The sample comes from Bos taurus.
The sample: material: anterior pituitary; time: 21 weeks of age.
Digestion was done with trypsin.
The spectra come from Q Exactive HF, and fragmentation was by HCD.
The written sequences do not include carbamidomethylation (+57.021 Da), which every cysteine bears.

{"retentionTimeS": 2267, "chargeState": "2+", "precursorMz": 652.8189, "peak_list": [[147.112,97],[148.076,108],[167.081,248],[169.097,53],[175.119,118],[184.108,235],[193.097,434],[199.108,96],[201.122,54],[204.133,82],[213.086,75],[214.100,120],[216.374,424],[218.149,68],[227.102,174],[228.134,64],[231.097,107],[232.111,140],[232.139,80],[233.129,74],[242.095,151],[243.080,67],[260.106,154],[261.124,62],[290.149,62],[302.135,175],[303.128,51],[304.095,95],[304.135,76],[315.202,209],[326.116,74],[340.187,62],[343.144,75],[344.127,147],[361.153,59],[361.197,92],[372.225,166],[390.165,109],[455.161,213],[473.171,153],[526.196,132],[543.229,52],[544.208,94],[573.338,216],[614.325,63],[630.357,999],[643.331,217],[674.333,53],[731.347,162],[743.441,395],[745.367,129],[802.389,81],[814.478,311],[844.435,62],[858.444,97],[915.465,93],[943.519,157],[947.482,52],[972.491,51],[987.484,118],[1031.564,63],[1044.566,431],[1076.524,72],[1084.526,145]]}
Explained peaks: y1 175.119; y2 361.197; y5 674.333; y6 731.347; y7 844.435; y8 915.465; y9 972.491; b5 390.165
Top candidate: TGSSGALGPTDWR (prob. 90%)
Modified residues: none; Theoretical neutral mass: 1303.6157 Da; Precursor error: +5.8 ppm; Intensity explained: 8%; Backbone bonds with an ion: 7 of 12; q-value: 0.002; Organism: Bos taurus; Precursor neutral mass: 1303.623 Da; Stretches of unproven order: T1-S4, P9-D11